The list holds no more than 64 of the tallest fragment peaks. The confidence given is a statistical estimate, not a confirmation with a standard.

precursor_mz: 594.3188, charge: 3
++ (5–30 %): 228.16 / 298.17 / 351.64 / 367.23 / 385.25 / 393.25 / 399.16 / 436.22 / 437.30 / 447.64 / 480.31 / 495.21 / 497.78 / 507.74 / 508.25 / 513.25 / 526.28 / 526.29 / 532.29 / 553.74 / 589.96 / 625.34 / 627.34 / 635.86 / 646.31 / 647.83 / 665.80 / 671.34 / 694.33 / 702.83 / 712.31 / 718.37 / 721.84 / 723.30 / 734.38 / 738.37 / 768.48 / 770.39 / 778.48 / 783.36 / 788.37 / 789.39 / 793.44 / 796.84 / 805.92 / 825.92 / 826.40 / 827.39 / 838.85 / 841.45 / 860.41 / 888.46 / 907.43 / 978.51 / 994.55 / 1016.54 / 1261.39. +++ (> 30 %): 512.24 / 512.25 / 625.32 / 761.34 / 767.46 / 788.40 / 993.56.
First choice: LKPIISDPEYLLDQH (confidence 90%)
Modifications: none; Elemental formula: C82H129N19O25; Calculated monoisotopic mass: 1779.9407 Da; Mass error: -3.4 ppm; Organism: Homo sapiens; Measured neutral mass: 1779.935 Da; Termini: one end was not made by the enzyme; Order taken from the database: L1-K2, P3-D7, P8-E9, D13-H15
Assigned peaks:
399.16,y3
495.21,y4-NH3
507.74,y8++
512.25,y4
526.28,internal PIISD
625.32,y5
767.46,b7
770.39,y13++
788.40,y6
825.92,y14-NH3++
993.56,b9

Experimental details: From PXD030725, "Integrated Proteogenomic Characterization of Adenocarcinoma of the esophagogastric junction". The origin of the sample is Homo sapiens. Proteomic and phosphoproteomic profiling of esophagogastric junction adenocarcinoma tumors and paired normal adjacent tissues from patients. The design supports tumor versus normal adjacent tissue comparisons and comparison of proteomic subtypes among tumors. Sample details: material: esophagogastric junction tissue. Proteolysis was carried out with trypsin. Spectrometer: autoflex.